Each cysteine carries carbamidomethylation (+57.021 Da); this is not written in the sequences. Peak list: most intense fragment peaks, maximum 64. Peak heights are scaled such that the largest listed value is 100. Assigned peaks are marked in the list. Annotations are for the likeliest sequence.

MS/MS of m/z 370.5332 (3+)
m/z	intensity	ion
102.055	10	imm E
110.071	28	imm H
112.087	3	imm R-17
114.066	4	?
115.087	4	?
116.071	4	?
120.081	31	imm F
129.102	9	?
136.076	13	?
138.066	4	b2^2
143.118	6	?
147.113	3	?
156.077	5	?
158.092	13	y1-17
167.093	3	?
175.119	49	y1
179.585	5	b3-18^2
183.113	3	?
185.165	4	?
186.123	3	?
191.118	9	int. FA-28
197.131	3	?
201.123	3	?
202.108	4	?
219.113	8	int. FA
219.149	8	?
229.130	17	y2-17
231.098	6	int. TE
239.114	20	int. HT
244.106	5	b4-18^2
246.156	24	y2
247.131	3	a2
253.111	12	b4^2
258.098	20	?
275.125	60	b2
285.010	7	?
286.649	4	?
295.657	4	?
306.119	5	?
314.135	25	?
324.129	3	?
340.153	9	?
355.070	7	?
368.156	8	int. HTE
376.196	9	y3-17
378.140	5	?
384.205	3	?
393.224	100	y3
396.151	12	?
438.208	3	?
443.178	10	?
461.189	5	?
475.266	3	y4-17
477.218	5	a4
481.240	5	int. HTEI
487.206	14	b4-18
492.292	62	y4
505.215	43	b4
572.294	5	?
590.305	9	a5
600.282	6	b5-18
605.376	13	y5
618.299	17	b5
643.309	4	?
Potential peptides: {"HHTEIVFAR": 0.99}
PTMs: none
Elemental formula: C50H76N16O13
Monoisotopic mass: 1108.5778 Da
Matched intensity: 74%
Neutral mass: 1108.578 Da
Order not shown by the fragments: T3-E4

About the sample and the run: Organism of origin: Equus caballus. Sample details: material: embryo (conceptus). Proteolysis: trypsin. Precursors were fragmented using HCD; instrument: Q Exactive HF.